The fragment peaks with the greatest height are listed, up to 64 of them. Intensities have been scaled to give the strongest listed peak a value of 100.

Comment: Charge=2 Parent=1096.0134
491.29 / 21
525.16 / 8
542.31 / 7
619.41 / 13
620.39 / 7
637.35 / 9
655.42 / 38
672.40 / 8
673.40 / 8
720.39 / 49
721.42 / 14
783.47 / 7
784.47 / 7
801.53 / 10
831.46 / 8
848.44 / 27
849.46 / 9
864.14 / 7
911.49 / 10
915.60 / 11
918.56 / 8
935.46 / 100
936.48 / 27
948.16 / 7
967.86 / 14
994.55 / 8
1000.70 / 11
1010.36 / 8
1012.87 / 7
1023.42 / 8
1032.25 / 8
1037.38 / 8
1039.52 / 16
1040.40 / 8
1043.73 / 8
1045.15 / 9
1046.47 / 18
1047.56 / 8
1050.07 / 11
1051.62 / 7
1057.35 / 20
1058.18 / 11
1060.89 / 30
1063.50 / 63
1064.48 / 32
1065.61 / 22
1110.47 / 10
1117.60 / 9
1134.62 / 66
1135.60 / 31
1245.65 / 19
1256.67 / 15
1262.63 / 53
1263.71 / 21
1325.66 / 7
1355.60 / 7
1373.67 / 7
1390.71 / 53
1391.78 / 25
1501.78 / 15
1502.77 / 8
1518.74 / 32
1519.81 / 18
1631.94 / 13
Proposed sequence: EQSSQLQQQAQSQTQSQTR
Chance of being right: 0.90
PTMs: none
Molecular formula: C85H143N31O37
Calculated mass: 2190.0261 Da
Intensity explained: 78%
Bonds covered: 11 of 18
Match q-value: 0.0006
Protein match: PDZ and LIM domain protein Zasp (Zasp52, A1ZA47)
Position in protein: 1648-1666
Order not shown by the fragments: E1-Q5, S16-R19
Peak annotations:
935.46,y8
1134.62,y10
1063.50,y9
1390.71,y12
1262.63,y11
720.39,y6
655.42,b6-H2O
1064.48,y9 13C
1518.74,y13
1135.60,y10 13C
848.44,y7
936.48,y8 13C
1391.78,y12 13C
1263.71,y11 13C
491.29,y4
1245.65,y11-NH3
1519.81,y13 13C
1046.47,y9-NH3
1039.52,b9-H2O
1256.67,b11
1501.78,y13-NH3
721.42,y6 13C
619.41,y5
1631.94,y14
801.53,b7
911.49,b8-H2O
1110.47,b10-H2O
849.46,y7 13C
1117.60,y10-NH3
673.40,b6
1047.56,y9-NH3 13C
918.56,y8-NH3
831.46,y7-NH3
1502.77,y13-NH3 13C
1373.67,y12-NH3
783.47,b7-H2O
620.39,y5 13C
542.31,b5-H2O
1325.66,b12-H2O

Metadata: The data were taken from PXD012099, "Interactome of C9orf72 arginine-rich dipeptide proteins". Source organism: Drosophila melanogaster. The sample: material: brain (adult neurons); genotype: elavGS-driven polyPR (90-100 repeats) with GSTAP tag; treatment: bait: polyPR; extract: tandem affinity purification (GSTAP). The protein sample was treated with trypsin for digestion. Spectra from LTQ Orbitrap Velos, fragmentation method CID. Fragment masses are of low resolution, good to about 0.5 m/z.